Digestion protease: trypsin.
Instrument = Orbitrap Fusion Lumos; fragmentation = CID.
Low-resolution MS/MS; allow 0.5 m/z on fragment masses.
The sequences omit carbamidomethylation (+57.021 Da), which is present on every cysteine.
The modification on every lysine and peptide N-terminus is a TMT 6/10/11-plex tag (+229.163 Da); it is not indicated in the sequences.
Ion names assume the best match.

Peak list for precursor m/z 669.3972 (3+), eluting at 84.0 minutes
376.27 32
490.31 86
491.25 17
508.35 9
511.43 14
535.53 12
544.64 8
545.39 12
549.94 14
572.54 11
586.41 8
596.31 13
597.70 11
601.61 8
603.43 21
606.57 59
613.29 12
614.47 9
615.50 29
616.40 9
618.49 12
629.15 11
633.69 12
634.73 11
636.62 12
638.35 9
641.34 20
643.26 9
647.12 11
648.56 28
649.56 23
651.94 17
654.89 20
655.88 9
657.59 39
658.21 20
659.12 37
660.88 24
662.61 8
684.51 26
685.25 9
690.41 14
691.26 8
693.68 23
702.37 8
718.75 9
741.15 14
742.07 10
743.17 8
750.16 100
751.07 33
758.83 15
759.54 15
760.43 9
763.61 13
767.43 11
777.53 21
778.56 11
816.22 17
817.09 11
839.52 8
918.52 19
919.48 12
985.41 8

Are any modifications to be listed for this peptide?
No modification to report.

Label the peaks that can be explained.
376.27 y1+; 490.31 y2+; 491.25 y2+ isotope; 508.35 b7++; 586.41 y3-NH3+; 603.43 y3+; 606.57 b9-H2O++; 615.50 b9++; 659.12 b10++; 690.41 y4+; 691.26 y4+ isotope; 702.37 b11++; 750.16 b12-H2O++; 777.53 y5+; 778.56 y5+ isotope; 816.22 b13++; 839.52 y13++; 918.52 b6+; 919.48 b6+ isotope

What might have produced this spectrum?
#1 VDLTPYPTISSINK (confidence 99%)

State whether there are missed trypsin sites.
The peptide contains none.